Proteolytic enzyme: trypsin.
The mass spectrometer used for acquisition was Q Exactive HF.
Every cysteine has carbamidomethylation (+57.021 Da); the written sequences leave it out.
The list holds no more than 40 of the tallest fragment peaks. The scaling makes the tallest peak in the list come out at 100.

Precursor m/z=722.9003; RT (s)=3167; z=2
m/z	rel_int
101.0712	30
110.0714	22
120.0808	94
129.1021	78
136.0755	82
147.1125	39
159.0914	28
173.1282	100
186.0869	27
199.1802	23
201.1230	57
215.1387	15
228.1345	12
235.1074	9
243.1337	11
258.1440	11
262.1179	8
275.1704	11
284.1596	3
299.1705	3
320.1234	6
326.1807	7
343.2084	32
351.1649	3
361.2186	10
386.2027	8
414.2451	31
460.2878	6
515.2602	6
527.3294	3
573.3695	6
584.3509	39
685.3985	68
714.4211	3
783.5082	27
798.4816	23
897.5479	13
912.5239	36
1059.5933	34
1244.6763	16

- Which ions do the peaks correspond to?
  y3 343.21
y4 414.25
y5 527.33
y6 584.35
y7 685.40
y8 798.48
y9 912.52
y10 1059.59
y12 1244.68
b2 201.12
b3 258.14
b4 386.20
y3-NH3 326.18
b5-H2O 515.26
a2 173.13
GQ internal 186.09
LT internal 215.14
NL internal 228.13
FN internal 262.12
IGQ internal 299.17
imm Q 101.07
imm F 120.08

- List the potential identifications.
  SIGQFNLTGIAPAR, probability 99%

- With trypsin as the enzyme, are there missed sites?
  Missed sites: 0.